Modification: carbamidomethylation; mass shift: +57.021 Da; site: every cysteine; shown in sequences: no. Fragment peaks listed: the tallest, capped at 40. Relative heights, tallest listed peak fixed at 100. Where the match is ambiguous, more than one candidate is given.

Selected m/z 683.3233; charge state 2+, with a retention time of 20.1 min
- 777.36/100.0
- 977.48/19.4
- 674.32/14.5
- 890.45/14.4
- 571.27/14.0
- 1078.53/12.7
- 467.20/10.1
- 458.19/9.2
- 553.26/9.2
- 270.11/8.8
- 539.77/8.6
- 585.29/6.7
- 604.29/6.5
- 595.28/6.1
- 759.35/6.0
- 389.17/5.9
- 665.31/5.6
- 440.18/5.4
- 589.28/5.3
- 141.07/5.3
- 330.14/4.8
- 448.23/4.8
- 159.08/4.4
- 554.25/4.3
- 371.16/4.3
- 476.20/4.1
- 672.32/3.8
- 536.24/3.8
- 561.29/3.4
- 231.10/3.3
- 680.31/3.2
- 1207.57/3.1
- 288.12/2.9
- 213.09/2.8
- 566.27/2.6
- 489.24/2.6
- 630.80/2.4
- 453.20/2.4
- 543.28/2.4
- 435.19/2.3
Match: GTETSLPNVHHSS [0.99]
Modified residues: none
Bond coverage: 10 of 12
Observed mass: 1364.632 Da
Stretches of unproven order: G1-T2, H11-S12
Peak annotations:
b2-18	141.07
b2	159.08
internal TE-18	213.09
internal TE	231.10
b3-18	270.11
b3	288.12
y3	330.14
b4-18	371.16
b4	389.17
internal PNVH	448.23
b5-18	458.19
y4	467.20
b5	476.20
y9^2+	489.24
y10^2+	539.77
a6	561.29
y5	566.27
b6-18	571.27
internal PNVHH	585.29
b6	589.28
y11-18^2+	595.28
y11^2+	604.29
b12^2+	630.80
internal PNVHHS	672.32
parent-18^2+	674.32
y6	680.31
y7-18	759.35
y7	777.36
y8	890.45
y9	977.48
y10	1078.53
y11	1207.57

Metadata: MS/MS fragmentation: HCD. These are synthetic peptides, not a digest.